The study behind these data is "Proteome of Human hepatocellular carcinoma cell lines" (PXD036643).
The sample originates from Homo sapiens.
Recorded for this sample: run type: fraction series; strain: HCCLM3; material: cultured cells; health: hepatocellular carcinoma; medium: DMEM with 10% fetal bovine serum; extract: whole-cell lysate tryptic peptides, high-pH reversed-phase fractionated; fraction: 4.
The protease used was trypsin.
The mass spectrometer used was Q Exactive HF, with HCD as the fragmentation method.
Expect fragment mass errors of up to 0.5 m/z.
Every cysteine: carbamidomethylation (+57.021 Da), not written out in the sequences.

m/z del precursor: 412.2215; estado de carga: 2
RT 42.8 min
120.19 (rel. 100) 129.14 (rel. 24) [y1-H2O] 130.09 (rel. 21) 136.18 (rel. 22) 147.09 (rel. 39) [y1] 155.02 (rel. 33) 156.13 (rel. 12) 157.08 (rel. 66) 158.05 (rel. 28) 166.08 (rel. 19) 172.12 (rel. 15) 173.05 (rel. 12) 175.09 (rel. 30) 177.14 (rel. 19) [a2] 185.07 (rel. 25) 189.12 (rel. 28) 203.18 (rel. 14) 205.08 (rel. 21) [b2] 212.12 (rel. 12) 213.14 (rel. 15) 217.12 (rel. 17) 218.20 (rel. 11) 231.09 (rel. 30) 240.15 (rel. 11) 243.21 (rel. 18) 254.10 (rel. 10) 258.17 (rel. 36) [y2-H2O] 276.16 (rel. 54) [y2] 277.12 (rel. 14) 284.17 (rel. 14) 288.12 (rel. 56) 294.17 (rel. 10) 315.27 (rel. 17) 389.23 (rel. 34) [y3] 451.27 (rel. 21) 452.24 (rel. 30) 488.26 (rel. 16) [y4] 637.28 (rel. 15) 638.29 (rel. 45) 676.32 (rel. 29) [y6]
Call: FGMVLEK
Match confidence: high
Modified residues: none; Formula: C38H62N8O10S; Precursor error: -3.0 ppm; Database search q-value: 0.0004; Species: Homo sapiens; Precursor neutral mass: 822.428 Da; Specificity: one end was not made by the enzyme